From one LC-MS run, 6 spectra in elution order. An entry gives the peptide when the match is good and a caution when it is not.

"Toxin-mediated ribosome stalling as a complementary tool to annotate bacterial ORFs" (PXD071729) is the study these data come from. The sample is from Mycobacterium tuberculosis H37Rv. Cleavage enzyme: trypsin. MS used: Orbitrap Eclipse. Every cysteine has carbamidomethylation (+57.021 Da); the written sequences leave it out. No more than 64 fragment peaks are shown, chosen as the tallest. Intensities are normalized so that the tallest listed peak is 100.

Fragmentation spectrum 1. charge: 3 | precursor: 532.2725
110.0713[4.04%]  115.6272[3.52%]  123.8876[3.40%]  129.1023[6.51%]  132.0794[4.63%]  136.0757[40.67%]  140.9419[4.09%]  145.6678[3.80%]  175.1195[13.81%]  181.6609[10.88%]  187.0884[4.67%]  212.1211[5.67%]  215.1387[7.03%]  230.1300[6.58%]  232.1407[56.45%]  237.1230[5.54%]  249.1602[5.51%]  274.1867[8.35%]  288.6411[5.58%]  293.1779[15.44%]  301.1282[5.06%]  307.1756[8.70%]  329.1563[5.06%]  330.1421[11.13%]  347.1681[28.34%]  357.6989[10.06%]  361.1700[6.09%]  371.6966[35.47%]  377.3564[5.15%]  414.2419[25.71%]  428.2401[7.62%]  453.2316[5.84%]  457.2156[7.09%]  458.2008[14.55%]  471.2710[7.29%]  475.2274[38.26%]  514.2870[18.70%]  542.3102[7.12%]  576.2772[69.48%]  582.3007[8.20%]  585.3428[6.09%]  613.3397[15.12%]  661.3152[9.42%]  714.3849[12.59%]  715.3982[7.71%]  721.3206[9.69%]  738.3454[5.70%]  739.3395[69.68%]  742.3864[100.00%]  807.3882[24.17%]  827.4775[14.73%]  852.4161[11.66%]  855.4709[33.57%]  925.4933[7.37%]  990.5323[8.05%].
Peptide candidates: {"YDLTNTVLSLGQDR": "unlikely, 20%", "CAAWHIAELPAAAGR picked at isotope +1": "unlikely, 15%"}
Matched peaks for the first candidate: imm Y at 136.0757 | y1 at 175.1195 | y4-H2O at 457.2156 | y4-NH3 at 458.2008 | y4 at 475.2274 | b7 at 807.3882

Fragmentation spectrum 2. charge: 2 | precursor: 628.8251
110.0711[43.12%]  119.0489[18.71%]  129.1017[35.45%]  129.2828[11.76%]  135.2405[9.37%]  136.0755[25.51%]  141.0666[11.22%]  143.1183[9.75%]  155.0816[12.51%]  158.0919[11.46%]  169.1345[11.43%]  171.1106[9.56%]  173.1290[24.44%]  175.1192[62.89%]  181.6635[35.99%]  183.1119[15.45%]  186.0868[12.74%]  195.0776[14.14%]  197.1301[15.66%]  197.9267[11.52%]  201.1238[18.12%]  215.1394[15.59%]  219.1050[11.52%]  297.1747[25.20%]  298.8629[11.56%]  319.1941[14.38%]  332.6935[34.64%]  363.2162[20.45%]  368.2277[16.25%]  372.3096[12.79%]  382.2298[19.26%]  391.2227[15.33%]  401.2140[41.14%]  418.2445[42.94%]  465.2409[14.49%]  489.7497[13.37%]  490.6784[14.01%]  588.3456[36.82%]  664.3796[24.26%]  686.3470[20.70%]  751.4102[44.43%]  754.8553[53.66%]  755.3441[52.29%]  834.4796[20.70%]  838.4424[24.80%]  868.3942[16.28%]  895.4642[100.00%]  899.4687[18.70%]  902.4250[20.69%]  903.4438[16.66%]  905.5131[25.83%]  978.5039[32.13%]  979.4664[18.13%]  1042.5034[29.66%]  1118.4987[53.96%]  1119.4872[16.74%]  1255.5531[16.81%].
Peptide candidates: {"LTM[+15.9949]GSYGIGVSR": "probable, 90%"}
Mass error: +10.0 ppm
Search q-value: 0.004
Matched peaks: imm Y at 136.0755 | y1-NH3 at 158.0919 | y1 at 175.1192 | b2-H2O at 197.1301 | b2 at 215.1394 | y4-NH3 at 401.2140 | y4 at 418.2445 | y6 at 588.3456 | y7 at 751.4102 | y8 at 838.4424 | y9 at 895.4642 | y10-CH4SO at 978.5039 | y10 at 1042.5034

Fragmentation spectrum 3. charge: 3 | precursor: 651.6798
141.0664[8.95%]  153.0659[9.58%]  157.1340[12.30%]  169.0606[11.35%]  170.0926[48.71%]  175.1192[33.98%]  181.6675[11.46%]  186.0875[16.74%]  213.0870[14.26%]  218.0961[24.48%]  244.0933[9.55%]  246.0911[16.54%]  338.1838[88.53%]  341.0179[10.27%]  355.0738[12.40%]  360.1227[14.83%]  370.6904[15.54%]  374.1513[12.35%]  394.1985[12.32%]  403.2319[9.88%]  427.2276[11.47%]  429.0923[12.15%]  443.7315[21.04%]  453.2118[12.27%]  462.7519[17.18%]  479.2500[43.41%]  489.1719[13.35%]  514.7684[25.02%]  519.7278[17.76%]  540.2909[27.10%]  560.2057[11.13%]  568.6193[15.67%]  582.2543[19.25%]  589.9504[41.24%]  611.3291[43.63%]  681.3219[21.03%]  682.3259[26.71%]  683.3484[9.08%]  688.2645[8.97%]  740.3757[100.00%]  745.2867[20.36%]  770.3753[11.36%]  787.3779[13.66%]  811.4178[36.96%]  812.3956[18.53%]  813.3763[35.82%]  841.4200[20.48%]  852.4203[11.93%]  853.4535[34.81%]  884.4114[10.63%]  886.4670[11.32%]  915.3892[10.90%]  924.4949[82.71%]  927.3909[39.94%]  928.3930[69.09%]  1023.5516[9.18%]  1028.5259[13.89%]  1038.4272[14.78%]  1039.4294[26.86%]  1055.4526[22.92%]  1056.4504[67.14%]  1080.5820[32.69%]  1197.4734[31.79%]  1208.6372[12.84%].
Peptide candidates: {"AHNHDVLVAALAGTAQHAR picked at isotope +1": "probable, 90%"}
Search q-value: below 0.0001
Matched peaks: y1 at 175.1192 | y7++ at 370.6904 | b7++ at 394.1985 | b8++ at 443.7315 | y9++ at 462.7519 | b9++ at 479.2500 | b10++ at 514.7684 | y6 at 683.3484 | y7 at 740.3757 | b7 at 787.3779 | y8 at 811.4178 | b8 at 886.4670 | y9 at 924.4949 | b10 at 1028.5259

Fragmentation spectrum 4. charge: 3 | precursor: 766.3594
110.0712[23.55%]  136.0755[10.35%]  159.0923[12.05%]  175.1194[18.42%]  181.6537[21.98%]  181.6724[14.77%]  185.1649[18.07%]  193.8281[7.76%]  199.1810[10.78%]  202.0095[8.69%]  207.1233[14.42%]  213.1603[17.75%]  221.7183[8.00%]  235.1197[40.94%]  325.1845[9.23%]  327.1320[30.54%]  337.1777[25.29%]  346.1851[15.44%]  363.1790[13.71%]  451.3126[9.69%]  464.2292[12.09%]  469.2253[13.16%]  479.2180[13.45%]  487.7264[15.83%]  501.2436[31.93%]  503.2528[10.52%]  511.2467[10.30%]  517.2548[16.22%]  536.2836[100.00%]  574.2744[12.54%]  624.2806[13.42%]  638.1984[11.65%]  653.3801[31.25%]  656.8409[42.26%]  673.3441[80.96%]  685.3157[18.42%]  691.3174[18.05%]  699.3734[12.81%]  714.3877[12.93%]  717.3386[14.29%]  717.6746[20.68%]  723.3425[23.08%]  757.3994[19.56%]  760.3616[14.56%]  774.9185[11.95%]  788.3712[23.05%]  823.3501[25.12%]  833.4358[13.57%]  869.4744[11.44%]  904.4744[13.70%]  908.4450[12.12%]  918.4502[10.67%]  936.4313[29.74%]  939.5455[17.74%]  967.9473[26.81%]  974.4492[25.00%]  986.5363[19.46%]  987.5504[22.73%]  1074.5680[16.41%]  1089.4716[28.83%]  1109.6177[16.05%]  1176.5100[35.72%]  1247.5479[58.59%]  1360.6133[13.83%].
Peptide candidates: {"GAPHTAQCLLASDWDHPYTR picked at isotope +1": "confident, 99%"}
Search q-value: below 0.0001
Matched peaks: imm H at 110.0712 | imm Y at 136.0755 | imm W at 159.0923 | y1 at 175.1194 | internal PH-CO at 207.1233 | internal PH at 235.1197 | y5++ at 337.1777 | b4 at 363.1790 | b5 at 464.2292 | y7-NH3++ at 479.2180 | y7++ at 487.7264 | b6-H2O at 517.2548 | y4 at 536.2836 | y10++ at 624.2806 | y5 at 673.3441 | y18+++ at 723.3425 | p-NH3+++ at 760.3616 | y6 at 788.3712 | b8 at 823.3501 | a9 at 908.4450 | b9 at 936.4313 | y7 at 974.4492 | y8 at 1089.4716 | y9 at 1176.5100 | y10 at 1247.5479 | y11 at 1360.6133

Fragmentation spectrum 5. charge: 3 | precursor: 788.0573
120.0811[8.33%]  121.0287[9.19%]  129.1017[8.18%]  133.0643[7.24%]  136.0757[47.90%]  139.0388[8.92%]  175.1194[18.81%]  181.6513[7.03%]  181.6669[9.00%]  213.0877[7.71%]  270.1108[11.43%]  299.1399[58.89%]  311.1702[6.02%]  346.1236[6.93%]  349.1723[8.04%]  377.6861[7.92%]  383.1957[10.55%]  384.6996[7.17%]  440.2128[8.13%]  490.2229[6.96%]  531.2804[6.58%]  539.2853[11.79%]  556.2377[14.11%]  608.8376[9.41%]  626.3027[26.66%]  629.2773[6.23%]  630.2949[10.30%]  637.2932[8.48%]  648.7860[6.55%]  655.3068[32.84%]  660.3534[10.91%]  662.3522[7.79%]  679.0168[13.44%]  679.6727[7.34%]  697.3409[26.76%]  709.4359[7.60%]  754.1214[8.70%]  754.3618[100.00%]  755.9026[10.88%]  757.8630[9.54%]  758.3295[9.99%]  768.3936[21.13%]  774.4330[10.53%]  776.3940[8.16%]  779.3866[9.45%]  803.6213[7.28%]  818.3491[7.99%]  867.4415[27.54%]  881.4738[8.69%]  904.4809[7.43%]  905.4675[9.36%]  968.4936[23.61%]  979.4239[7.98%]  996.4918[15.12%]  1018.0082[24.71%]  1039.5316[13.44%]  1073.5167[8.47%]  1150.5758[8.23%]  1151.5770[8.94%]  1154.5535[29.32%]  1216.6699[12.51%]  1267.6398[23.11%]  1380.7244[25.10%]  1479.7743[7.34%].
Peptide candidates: {"YYPDGSQAVLLDATIGAGGHAER picked at isotope +1": "confident, 99%"}
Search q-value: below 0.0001
Matched peaks: imm Y at 136.0757 | y1 at 175.1194 | internal PD at 213.0877 | internal PDG at 270.1108 | a2 at 299.1399 | y7++ at 349.1723 | y8++ at 377.6861 | internal PDGSQA at 556.2377 | y6 at 626.3027 | y21+++ at 679.0168 | y7 at 697.3409 | y8 at 754.3618 | y9 at 867.4415 | y10 at 968.4936 | y21++ at 1018.0082 | y11 at 1039.5316 | y12 at 1154.5535 | y13 at 1267.6398 | y14 at 1380.7244

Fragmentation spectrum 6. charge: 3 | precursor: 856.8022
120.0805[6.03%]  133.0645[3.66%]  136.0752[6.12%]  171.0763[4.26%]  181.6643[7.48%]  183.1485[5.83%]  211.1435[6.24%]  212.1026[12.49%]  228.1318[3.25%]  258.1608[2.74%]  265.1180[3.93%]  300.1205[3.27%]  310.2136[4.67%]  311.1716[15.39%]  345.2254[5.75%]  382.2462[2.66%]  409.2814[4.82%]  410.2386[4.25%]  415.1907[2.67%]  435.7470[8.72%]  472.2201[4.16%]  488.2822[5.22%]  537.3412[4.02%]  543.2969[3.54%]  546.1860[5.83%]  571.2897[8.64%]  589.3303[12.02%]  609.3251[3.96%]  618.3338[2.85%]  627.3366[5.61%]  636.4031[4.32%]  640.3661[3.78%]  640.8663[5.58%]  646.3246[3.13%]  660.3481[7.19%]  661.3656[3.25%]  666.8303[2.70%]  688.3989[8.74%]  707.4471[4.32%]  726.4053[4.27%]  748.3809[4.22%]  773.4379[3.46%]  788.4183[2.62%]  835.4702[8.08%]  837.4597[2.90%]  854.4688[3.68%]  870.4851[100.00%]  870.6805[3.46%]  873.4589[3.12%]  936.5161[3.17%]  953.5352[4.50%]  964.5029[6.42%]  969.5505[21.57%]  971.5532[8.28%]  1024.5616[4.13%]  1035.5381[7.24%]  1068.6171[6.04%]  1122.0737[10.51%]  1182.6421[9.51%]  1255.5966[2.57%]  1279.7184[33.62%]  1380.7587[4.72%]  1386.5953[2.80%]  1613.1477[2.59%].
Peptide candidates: {"STEPLVVGAVAYTPNVVPIWEGIR picked at isotope +1": "confident, 99%"}
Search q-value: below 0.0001
Matched peaks: imm Y at 136.0752 | b2-H2O at 171.0763 | internal PL-CO at 183.1485 | internal PL at 211.1435 | internal PN at 212.1026 | internal YT at 265.1180 | b3-H2O at 300.1205 | internal PLV at 310.2136 | internal PNV at 311.1716 | y3 at 345.2254 | internal PLVV at 409.2814 | internal PNVV at 410.2386 | y7++ at 435.7470 | internal PLVVGA at 537.3412 | b6-H2O at 609.3251 | b6 at 627.3366 | y11++ at 640.3661 | y11++ 13C at 640.8663 | y5 at 660.3481 | b7 at 726.4053 | y6 at 773.4379 | b9 at 854.4688 | y7 at 870.4851 | b10 at 953.5352 | y8 at 969.5505 | b11 at 1024.5616 | y9 at 1068.6171 | y11 at 1279.7184 | y12 at 1380.7587